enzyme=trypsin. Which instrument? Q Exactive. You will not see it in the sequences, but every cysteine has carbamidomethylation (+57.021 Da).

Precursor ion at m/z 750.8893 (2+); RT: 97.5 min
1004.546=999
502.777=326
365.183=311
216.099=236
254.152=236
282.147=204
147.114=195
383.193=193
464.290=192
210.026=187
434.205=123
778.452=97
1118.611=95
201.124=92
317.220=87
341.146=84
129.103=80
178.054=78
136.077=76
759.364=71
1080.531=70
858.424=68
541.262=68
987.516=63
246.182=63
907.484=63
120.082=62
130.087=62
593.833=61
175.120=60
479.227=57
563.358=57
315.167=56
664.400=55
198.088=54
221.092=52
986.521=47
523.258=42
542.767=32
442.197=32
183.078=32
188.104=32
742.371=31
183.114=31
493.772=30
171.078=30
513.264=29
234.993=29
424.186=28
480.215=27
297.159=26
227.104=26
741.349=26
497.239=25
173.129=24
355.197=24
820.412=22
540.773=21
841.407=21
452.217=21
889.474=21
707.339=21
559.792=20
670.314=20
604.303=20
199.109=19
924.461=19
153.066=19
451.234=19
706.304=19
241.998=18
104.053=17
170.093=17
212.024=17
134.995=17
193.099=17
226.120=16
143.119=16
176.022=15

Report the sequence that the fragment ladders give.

Precursor at m/z 750.8893 and 2+, hence neutral mass 1499.764 Da.

The y series goes from the C-terminus, and its starting value is water plus a proton (19.018):
y1 147.114: +128.096 = K
y2 246.182: +99.068 = V
y3 317.220: +71.038 = A
y4 464.290: +147.070 = F
y5 563.358: +99.068 = V
y6 664.400: +101.042 = T
y7 778.452: +114.052 = N
y8 907.484: +129.032 = E
y9 1004.546: +97.062 = P
Gap from the last y ion to MH+: 496.23 = unidentified residues

The b series is read from the N-terminus and starts from a proton (1.007):
b? 183.078: +182.071 = unidentified residues
b? 282.147: +99.069 = V
b? 383.193: +101.046 = T
b? 497.239: +114.046 = N

Combined: (182.071 Da)VTNPENTVFAVK. These steps give only the mass of each gap.

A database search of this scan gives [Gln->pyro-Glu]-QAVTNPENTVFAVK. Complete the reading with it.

[Gln->pyro-Glu]-QA weighs 182.069, for the gap of 182.071.
The peptide's calculated mass is 1499.762 Da.

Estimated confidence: 0.99
Identified fragments:
  120.082 Imm-F
  129.103 y1-H2O+
  130.087 y1-NH3+
  147.114 y1+
  173.129 internal VT-CO
  183.078 b2+
  183.114 internal VT-H2O
  188.104 internal TN-CO
  198.088 internal TN-H2O
  199.109 internal PE-CO
  201.124 internal VT
  216.099 internal TN
  227.104 internal PE
  246.182 y2+
  254.152 a3+
  282.147 b3+
  297.159 internal VTN-H2O
  315.167 internal VTN
  317.220 y3+
  341.146 internal NPE
  355.197 a4+
  365.183 b4-H2O+
  383.193 b4+
  442.197 internal TNPE
  464.290 y4+
  479.227 b5-H2O+
  480.215 b5-NH3+
  493.772 y9-H2O++
  497.239 b5+
  502.777 y9++
  541.262 internal PENTV
  559.792 y10++
  563.358 y5+
  664.400 y6+
  706.304 b7-NH3+
  742.371 p-NH3++
  778.452 y7+
  889.474 y8-H2O+
  907.484 y8+
  987.516 y9-NH3+
  1004.546 y9+